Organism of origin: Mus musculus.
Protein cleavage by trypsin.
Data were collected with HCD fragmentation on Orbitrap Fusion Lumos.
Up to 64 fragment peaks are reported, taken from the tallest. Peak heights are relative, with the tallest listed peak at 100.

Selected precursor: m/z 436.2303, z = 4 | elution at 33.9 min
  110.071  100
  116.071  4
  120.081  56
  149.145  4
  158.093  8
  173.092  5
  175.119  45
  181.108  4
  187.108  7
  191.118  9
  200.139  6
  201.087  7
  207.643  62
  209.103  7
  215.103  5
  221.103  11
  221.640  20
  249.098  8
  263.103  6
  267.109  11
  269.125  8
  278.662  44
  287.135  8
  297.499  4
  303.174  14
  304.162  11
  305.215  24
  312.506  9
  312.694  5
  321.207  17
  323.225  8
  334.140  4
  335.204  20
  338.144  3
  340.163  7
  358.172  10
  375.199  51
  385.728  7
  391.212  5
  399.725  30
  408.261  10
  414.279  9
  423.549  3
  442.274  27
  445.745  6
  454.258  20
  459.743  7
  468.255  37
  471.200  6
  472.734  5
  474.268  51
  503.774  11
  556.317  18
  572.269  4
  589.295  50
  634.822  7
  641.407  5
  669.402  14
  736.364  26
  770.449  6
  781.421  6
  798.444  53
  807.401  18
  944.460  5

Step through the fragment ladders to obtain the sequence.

Precursor neutral mass is 1740.892 Da (m/z 436.2303, charge state 4+).

y series, read from the C-terminus, starting from water plus a proton (19.018):
y1 175.119: +156.101 = R
y2 304.162: +129.043 = E
y3 375.199: +71.037 = A
y4 474.268: +99.069 = V
y5 589.295: +115.027 = D
y6 736.364: +147.069 = F
y7 807.401: +71.037 = A
y8 944.460: +137.059 = H
Difference between MH+ and the last y ion: 797.44 = a stretch that the mass alone does not identify

Start at 1.007 (a proton) and follow the b series from the N-terminus:
b1 442.274: +441.267 = H with the terminal +304.21
b2 556.317: +114.043 = N
b3 669.402: +113.085 = L/I
b4 798.444: +129.042 = E

It matches [+304.2071]-HNLEHAFDVAER, which is 1740.887 Da by calculation. The ladders do not distinguish L from I.

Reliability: 99%
Peaks accounted for: 110.07 = imm H, 120.08 = imm F, 798.44 = b4, 474.27 = y4, 375.20 = y3, 589.30 = y5, 175.12 = y1, 278.66 = b2++, 468.26 = b5++, 399.73 = b4++, 442.27 = b1, 736.36 = y6, 305.22 = cleaved tag, 221.64 = b1++, 335.20 = b3++, 807.40 = y7, 556.32 = b2, 669.40 = b3, 304.16 = y2, 503.77 = b6++, 267.11 = internal-EH, 358.17 = y3-NH3, 312.51 = b5+++, 414.28 = a1, 287.14 = y2-NH3, 249.10 = internal-EH-H2O, 158.09 = y1-NH3, 201.09 = internal-AE, 187.11 = internal-DV-CO, 209.10 = internal-HA, 459.74 = b5-NH3++, 634.82 = b8++, 471.20 = internal-HAFD, 770.45 = a4, 263.10 = internal-FD, 781.42 = b4-NH3, 391.21 = b4-NH3++, 641.41 = a3, 173.09 = internal-AE-CO, 944.46 = y8, 472.73 = y8++, 215.10 = internal-DV, 181.11 = internal-HA-CO, 334.14 = internal-AFD, 572.27 = y5-NH3, 338.14 = internal-EHA, 423.55 = b8+++